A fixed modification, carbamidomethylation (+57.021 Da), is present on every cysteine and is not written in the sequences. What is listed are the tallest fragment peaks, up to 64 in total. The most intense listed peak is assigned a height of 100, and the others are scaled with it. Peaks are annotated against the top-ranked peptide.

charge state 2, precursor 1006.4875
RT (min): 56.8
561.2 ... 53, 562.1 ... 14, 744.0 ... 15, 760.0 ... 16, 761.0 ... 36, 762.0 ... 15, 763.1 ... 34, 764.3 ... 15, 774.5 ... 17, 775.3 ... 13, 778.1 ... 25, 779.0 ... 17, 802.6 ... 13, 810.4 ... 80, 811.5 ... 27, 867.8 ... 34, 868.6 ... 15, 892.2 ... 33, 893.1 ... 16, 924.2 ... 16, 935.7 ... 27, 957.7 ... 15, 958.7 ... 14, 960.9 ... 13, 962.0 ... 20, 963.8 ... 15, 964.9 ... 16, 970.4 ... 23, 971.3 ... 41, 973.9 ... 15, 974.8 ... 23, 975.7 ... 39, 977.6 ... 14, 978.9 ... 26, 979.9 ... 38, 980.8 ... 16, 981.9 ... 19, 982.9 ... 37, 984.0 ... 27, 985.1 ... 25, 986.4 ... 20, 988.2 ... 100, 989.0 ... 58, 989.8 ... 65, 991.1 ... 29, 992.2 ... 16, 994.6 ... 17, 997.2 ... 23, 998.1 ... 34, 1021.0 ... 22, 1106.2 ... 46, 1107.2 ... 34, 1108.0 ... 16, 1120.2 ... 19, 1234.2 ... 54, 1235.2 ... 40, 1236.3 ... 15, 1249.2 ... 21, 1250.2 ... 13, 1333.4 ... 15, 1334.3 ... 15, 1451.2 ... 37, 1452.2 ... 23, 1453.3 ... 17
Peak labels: 561.2 = y5; 763.1 = y7 +SD; 892.2 = y8 +E; 991.1 = y9 +V; 1106.2 = y10 +D; 1234.2 = y11 +K; 1333.4 = y12 +V; 810.4 = y15^2 +ATN; 867.8 = y16^2 +D; 778.1 = b7; 1120.2 = b10 +KDV; 1249.2 = b11 +E; 1451.2 = b13 +SD; 760.0 = b7-H2O; 761.0 = b7-NH3; 997.2 = precursor-H2O^2; 562.1 = y5 isotope; 762.0 = b7-NH3 isotope; 764.3 = y7 isotope; 893.1 = y8 isotope; 992.2 = y9 isotope; 1107.2 = y10 isotope; 1235.2 = y11 isotope; 1250.2 = b11 isotope; 1334.3 = y12 isotope; 1452.2 = b13 isotope
ID: NYDATNVKDVESDMGILK
Confidence: very strong
Molecular formula: C85H138N22O32S
Calculated mass: 2010.9568 Da
Precursor error: +1.8 ppm
Matched intensity: 44%
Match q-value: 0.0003
Neutral mass: 2010.960 Da
Residues the ladder does not order: N1-Y2, A4-N6, S12-D13, M14-K18

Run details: The digest was prepared with trypsin. The data were collected using CID fragmentation. Expect fragment mass errors of up to 0.5 m/z.